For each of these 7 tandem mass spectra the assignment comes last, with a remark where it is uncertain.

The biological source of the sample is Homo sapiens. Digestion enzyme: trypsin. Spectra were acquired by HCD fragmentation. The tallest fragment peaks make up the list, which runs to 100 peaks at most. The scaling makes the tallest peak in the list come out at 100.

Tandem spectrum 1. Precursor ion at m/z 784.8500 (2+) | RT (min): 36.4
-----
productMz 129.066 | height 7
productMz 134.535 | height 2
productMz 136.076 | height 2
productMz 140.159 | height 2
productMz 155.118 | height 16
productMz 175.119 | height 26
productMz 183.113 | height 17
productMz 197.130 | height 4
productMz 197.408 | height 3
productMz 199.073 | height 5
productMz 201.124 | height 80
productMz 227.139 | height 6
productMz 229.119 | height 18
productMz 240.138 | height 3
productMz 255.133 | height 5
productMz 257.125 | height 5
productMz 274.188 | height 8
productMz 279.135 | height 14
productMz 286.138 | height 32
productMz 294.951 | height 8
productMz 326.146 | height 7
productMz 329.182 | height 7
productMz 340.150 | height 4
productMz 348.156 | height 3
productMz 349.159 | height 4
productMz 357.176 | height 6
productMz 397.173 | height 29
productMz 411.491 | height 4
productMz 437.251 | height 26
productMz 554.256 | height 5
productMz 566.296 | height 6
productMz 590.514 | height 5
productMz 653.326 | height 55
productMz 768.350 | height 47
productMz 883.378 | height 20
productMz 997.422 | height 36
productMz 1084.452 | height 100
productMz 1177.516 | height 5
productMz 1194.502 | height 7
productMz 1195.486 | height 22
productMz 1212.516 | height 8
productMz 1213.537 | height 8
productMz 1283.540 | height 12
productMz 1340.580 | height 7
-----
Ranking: {"N[Deamidated]IGAQSNDDSEYVR": "90%"}
Matched intensity: 78%
Labelled peaks:
- 129.066: int. GA
- 136.076: imm. Y
- 175.119: y1
- 201.124: a2
- 229.119: b2
- 257.125: int. GAQ
- 274.188: y2
- 286.138: b3
- 329.182: a4
- 340.150: b4-NH3
- 357.176: b4
- 437.251: y3
- 554.256: b6-H2O
- 566.296: y4
- 653.326: y5
- 768.350: y6
- 883.378: y7
- 997.422: y8
- 1084.452: y9
- 1194.502: y10-H2O
- 1195.486: y10-NH3
- 1212.516: y10
- 1283.540: y11
- 1340.580: y12

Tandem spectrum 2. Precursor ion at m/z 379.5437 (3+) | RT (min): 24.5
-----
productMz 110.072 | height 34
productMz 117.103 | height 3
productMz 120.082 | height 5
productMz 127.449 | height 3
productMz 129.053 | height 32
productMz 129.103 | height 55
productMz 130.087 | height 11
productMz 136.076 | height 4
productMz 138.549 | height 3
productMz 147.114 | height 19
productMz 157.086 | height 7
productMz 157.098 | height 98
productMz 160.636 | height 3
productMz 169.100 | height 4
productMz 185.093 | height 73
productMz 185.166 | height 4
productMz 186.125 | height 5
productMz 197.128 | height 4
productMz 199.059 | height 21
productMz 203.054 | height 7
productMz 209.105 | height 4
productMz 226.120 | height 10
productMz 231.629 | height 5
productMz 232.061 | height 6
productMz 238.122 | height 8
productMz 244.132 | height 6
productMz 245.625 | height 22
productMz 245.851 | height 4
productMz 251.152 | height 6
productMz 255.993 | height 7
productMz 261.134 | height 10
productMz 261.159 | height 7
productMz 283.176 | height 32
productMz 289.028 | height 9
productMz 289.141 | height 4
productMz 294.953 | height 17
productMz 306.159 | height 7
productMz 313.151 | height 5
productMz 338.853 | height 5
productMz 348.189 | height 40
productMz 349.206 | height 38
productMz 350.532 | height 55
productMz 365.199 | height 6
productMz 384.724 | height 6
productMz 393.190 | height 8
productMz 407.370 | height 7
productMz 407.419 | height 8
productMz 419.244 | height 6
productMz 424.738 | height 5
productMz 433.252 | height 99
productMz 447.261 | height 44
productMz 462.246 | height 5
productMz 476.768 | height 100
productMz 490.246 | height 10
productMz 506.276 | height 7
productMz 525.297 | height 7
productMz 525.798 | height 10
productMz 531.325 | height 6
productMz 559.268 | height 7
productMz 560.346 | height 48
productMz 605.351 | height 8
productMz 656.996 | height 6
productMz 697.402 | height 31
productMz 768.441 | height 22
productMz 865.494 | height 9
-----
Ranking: {"SPSPAHIVSNK": "99%"}
Matched intensity: 74%
Labelled peaks:
- 110.072: imm. H
- 129.103: y1-H2O
- 130.087: y1-NH3
- 147.114: y1
- 157.098: a2
- 169.100: int. PA
- 185.093: b2
- 209.105: int. AH
- 244.132: a3
- 251.152: int. HI
- 261.159: y2
- 289.141: b6++
- 306.159: int. PAH
- 348.189: y3
- 349.206: y6++
- 350.532: y10+++
- 384.724: y7++
- 393.190: int. SPAH
- 419.244: int. PAHI
- 424.738: y8-NH3++
- 433.252: y8++
- 447.261: y4
- 476.768: y9++
- 490.246: int. PSPAH
- 525.297: y10++
- 559.268: b6-H2O
- 560.346: y5
- 697.402: y6
- 768.441: y7
- 865.494: y8

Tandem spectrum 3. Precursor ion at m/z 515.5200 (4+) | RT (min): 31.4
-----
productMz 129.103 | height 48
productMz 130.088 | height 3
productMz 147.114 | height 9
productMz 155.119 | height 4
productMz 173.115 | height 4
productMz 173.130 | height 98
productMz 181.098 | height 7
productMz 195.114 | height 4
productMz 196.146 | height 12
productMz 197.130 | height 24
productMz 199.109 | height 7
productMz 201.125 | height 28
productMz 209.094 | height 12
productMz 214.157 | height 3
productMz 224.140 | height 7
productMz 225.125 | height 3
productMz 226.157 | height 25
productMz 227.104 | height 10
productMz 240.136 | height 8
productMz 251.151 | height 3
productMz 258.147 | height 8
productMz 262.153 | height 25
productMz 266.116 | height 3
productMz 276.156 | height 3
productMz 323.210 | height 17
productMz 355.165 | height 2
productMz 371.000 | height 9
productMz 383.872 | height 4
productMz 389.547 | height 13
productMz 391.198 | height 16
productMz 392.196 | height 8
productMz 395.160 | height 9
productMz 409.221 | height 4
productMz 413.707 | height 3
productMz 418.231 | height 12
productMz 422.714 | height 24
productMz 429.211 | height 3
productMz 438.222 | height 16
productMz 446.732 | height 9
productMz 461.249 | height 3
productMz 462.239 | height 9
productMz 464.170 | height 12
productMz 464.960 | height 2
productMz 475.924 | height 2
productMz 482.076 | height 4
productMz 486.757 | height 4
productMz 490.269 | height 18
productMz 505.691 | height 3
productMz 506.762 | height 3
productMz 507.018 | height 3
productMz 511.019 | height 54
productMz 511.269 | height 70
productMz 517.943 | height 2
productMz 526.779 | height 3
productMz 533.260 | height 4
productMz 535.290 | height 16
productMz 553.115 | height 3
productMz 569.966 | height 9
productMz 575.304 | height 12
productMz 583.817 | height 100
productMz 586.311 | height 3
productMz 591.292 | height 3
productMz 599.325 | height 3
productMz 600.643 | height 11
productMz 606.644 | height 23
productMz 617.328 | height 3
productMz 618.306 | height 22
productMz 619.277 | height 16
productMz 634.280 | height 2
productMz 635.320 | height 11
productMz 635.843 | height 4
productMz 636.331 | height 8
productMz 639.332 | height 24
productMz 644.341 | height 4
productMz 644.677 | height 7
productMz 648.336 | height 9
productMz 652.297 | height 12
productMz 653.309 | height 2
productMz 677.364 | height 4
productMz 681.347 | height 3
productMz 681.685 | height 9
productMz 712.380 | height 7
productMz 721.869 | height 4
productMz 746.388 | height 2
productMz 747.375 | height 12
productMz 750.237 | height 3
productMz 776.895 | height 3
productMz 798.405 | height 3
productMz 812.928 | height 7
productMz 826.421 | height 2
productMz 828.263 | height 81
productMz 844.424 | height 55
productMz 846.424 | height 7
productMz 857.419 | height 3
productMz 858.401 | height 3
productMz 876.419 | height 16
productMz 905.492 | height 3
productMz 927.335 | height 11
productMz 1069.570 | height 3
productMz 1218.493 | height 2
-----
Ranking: {"[Gln->pyro-Glu]-QLQGPEKEPPKPEQVESR": "99%"}
Matched intensity: 53%
Labelled peaks:
- 195.114: int. PP
- 197.130: a2
- 199.109: int. PE-CO
- 209.094: int. PE-H2O
- 225.125: b2
- 226.157: int. PK
- 227.104: int. PE
- 240.136: int. EK-H2O
- 258.147: int. EK
- 262.153: y2
- 323.210: int. PPK
- 355.165: int. PEQ
- 389.547: y10+++
- 391.198: y3
- 392.196: b4-H2O
- 413.707: y7-H2O++
- 422.714: y7++
- 438.222: b8-H2O++
- 486.757: y8++
- 490.269: y4
- 511.019: precursor-H2O++++
- 511.269: precursor-NH3++++
- 526.779: y9-NH3++
- 535.290: y9++
- 575.304: y10-NH3++
- 583.817: y10++
- 599.325: b11-H2O++
- 619.277: b6-NH3
- 639.332: y11-H2O++
- 648.336: y11++
- 677.364: int. PPKPEQ
- 712.380: y12++
- 746.388: b7-H2O
- 747.375: y6
- 826.421: y7-H2O
- 844.424: y7
- 876.419: b8-NH3
- 1069.570: y9

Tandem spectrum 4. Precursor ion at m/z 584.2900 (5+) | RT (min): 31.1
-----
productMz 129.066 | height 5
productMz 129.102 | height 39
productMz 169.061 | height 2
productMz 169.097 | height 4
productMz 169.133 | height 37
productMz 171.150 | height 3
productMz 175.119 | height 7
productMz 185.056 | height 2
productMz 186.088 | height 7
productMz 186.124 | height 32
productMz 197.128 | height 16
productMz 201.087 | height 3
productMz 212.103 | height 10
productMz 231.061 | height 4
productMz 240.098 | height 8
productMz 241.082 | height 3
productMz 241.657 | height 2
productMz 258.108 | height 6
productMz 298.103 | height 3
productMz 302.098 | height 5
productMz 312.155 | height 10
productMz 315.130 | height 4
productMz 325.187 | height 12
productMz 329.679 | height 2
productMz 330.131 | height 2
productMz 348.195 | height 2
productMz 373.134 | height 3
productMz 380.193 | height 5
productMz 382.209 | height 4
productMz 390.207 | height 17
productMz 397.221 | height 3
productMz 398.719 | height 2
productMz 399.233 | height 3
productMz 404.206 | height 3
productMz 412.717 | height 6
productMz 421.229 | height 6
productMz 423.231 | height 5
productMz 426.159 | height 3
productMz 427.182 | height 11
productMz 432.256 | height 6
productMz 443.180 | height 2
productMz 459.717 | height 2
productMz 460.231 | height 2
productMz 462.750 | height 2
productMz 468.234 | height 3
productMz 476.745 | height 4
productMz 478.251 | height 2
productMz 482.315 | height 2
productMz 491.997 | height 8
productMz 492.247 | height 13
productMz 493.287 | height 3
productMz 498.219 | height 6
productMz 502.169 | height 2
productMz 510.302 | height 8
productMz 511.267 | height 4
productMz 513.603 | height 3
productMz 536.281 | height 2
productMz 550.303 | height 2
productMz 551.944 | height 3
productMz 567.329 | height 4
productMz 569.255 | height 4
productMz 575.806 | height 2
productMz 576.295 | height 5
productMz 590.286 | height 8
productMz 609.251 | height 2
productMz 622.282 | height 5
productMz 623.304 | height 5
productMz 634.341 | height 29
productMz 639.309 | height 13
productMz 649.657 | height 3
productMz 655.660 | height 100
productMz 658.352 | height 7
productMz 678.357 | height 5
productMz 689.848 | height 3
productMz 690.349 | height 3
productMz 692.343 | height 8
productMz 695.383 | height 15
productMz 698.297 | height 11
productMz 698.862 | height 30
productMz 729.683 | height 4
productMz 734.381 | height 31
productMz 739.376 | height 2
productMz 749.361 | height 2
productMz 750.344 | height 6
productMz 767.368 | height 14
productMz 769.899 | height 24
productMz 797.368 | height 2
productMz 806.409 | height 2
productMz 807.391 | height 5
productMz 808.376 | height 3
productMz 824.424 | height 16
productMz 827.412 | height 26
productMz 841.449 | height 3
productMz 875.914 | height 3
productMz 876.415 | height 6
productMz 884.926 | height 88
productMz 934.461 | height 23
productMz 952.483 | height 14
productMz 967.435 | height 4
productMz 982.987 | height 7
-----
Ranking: {"GKPNIGQEQPVDDAAEVPQREPEKER at M+1": "90%"}
Matched intensity: 80%
Labelled peaks:
- 169.097: b2-NH3
- 169.133: int. PV-CO
- 175.119: y1
- 186.088: int. GQ
- 186.124: b2
- 197.128: int. PV
- 201.087: int. AE
- 212.103: int. PN
- 231.061: int. DD
- 240.098: int. QE-H2O
- 258.108: int. QE
- 302.098: int. DDA
- 312.155: int. PVD
- 315.130: int. GQE
- 325.187: int. PNI
- 329.679: y5++
- 330.131: int. VDD
- 348.195: b7++
- 373.134: int. DDAA
- 380.193: b4-NH3
- 382.209: int. PNIG
- 390.207: y9+++
- 397.221: b4
- 404.206: b8-NH3++
- 412.717: b8++
- 423.231: y10+++
- 427.182: int. PVDD
- 432.256: y3
- 468.234: b9-NH3++
- 476.745: b9++
- 498.219: int. PVDDA
- 510.302: b5
- 513.603: y13+++
- 536.281: y8++
- 550.303: b6-NH3
- 551.944: y14+++
- 567.329: b6
- 569.255: int. PVDDAA
- 575.806: y9-H2O++
- 576.295: y9-NH3++
- 590.286: y15+++
- 623.304: y16+++
- 634.341: y10++
- 639.309: int. PNIGQE
- 655.660: y17+++
- 658.352: y5
- 678.357: b7-NH3
- 690.349: y11-NH3++
- 695.383: b7
- 698.862: y11++
- 734.381: y12++
- 769.899: y13++
- 806.409: b8-H2O
- 807.391: b8-NH3
- 824.424: b8
- 827.412: y14++
- 875.914: y15-H2O++
- 876.415: y15-NH3++
- 884.926: y15++
- 934.461: y16++
- 952.483: b9
- 982.987: y17++

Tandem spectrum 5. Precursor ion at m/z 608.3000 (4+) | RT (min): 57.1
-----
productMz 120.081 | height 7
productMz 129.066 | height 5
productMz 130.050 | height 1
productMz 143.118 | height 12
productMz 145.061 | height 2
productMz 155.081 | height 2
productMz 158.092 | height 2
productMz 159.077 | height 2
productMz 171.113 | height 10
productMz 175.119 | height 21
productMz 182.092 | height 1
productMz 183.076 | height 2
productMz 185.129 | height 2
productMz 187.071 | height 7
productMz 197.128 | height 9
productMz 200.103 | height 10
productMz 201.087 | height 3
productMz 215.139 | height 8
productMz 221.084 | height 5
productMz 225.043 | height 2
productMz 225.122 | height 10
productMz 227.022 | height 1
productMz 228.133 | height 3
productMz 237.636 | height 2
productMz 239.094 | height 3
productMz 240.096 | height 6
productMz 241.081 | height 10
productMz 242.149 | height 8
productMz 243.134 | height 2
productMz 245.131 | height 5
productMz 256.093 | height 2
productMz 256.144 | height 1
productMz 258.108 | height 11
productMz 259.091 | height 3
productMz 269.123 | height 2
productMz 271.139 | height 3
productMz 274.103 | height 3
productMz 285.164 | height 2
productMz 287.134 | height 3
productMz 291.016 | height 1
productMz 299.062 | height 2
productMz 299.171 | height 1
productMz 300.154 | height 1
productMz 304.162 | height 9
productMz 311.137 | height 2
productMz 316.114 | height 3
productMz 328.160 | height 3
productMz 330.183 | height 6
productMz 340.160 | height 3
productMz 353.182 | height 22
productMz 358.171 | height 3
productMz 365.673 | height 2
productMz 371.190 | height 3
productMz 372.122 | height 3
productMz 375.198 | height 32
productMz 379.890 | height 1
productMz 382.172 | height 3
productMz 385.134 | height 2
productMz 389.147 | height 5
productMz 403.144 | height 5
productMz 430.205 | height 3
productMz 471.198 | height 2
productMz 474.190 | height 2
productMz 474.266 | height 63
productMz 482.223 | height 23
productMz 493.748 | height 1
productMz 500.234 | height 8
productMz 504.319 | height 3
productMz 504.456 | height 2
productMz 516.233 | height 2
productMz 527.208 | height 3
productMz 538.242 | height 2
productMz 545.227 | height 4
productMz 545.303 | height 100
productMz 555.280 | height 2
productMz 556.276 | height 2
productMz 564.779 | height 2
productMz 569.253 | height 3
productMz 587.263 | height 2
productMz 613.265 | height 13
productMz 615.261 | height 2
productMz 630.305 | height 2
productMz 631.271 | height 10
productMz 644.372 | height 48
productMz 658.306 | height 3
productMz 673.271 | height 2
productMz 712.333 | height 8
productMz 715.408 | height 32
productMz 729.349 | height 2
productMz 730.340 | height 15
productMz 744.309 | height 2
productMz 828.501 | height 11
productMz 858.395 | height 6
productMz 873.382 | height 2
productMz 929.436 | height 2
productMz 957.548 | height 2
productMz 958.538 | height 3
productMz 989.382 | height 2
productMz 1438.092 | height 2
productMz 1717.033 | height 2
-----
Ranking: {"ELQEMVQAQ[Deamidated]AASGEELAVAVAER": "90%", "ELQEMVQAQAASGEELAVAVAER at M+1": "5%"}
Either deamidation, or the instrument picked a heavier isotope.
Matched intensity: 80%
Labelled peaks for the leading candidate:
- 143.118: int. AV-CO
- 145.061: int. SG
- 158.092: y1-NH3
- 159.077: int. AS
- 171.113: int. AV
- 175.119: y1
- 185.129: int. LA
- 187.071: int. GE
- 200.103: int. QA
- 201.087: int. AQ[Deamidated]
- 215.139: a2
- 225.122: b2-H2O
- 228.133: int. VQ
- 237.636: y4++
- 240.096: int. QE-H2O
- 241.081: int. EE-H2O
- 242.149: int. LQ
- 243.134: b2
- 256.093: int. SGE-H2O
- 258.108: int. QE
- 259.091: int. EE
- 274.103: int. SGE
- 287.134: y2-NH3
- 299.171: int. VQA
- 300.154: int. VAE
- 304.162: y2
- 316.114: int. GEE
- 353.182: b3-H2O
- 358.171: y3-NH3
- 371.190: b3
- 375.198: y3
- 389.147: int. QEM
- 403.144: int. SGEE
- 474.266: y4
- 482.223: b4-H2O
- 500.234: b4
- 545.303: y5
- 613.265: b5-H2O
- 631.271: b5
- 644.372: y6
- 712.333: b6-H2O
- 715.408: y7
- 730.340: b6
- 828.501: y8
- 858.395: b7
- 929.436: b8

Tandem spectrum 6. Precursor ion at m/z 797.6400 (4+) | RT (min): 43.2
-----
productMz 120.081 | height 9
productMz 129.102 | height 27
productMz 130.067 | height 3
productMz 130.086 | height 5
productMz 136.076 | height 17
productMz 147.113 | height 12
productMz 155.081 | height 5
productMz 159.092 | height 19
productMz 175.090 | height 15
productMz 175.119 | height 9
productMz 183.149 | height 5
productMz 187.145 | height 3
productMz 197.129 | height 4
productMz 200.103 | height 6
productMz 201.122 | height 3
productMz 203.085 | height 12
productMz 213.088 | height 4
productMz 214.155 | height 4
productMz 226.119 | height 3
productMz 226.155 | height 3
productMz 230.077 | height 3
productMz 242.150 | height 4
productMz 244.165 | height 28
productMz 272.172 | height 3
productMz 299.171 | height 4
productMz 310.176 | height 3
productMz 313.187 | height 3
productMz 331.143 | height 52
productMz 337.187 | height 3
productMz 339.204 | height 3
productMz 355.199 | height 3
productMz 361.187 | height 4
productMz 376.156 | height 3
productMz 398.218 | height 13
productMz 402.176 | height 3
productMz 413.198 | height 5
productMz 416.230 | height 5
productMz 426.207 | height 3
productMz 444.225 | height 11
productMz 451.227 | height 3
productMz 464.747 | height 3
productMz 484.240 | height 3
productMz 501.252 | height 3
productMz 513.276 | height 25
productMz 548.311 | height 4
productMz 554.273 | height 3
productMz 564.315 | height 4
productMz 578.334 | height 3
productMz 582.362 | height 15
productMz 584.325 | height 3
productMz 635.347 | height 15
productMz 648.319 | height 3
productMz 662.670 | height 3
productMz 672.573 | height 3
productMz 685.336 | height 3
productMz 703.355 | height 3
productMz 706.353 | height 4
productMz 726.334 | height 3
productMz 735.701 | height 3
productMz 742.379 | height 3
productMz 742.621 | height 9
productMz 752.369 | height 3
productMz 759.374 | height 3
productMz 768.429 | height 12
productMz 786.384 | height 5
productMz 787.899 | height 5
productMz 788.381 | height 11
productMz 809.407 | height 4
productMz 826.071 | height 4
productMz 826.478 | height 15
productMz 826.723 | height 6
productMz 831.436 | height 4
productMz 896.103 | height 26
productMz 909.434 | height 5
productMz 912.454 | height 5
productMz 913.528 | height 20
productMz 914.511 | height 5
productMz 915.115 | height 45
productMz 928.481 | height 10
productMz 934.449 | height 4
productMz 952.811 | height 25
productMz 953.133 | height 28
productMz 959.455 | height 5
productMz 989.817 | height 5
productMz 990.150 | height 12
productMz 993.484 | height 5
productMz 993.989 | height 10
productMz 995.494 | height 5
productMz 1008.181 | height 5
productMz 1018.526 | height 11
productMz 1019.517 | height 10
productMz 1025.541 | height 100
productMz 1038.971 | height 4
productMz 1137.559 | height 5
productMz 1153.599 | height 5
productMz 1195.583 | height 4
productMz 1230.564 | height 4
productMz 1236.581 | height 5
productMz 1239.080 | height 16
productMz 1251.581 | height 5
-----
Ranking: {"MAQLGPISDAKENPYGEDDNKSPFPLQPK at M+1": "50%", "MAQLGPISDAKEN[Deamidated]PYGEDDNKSPFPLQPK": "40%"}
Labelled peaks for the leading candidate:
- 120.081: imm. F
- 129.102: y1-H2O
- 130.086: y1-NH3
- 136.076: imm. Y
- 147.113: y1
- 175.090: a2
- 203.085: b2
- 226.155: y2-H2O
- 244.165: y2
- 299.171: int. QLG
- 313.187: int. AQL
- 331.143: b3
- 339.204: int. PLQ
- 355.199: y3-NH3
- 416.230: a4
- 444.225: b4
- 484.240: int. PISDA
- 501.252: b5
- 578.334: y10++
- 582.362: y5
- 786.384: y14++
- 826.071: y22+++
- 826.478: y7
- 896.103: y24+++
- 913.528: y8
- 915.115: y25+++
- 952.811: y26+++
- 995.494: y27+++
- 1137.559: y20++

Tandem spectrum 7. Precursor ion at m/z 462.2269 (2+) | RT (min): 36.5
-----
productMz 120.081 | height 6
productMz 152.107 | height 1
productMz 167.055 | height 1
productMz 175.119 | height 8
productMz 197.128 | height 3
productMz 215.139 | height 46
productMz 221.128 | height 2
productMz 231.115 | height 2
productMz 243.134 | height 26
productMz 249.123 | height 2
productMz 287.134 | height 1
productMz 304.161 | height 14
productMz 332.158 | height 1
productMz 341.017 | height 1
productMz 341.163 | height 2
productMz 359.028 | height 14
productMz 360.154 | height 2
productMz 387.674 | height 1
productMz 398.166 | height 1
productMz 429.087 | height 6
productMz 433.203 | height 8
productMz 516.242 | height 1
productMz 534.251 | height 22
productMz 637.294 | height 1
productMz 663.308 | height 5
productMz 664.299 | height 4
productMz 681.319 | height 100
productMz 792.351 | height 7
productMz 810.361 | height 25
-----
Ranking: {"LEFTEER": "99%"}
Matched intensity: 89%
Labelled peaks:
- 120.081: imm. F
- 175.119: y1
- 215.139: a2
- 221.128: int. FT-CO
- 243.134: b2
- 249.123: int. FT
- 287.134: y2-NH3
- 304.161: y2
- 332.158: y5-H2O++
- 341.163: y5++
- 433.203: y3
- 516.242: y4-H2O
- 534.251: y4
- 663.308: y5-H2O
- 664.299: y5-NH3
- 681.319: y5
- 792.351: y6-H2O
- 810.361: y6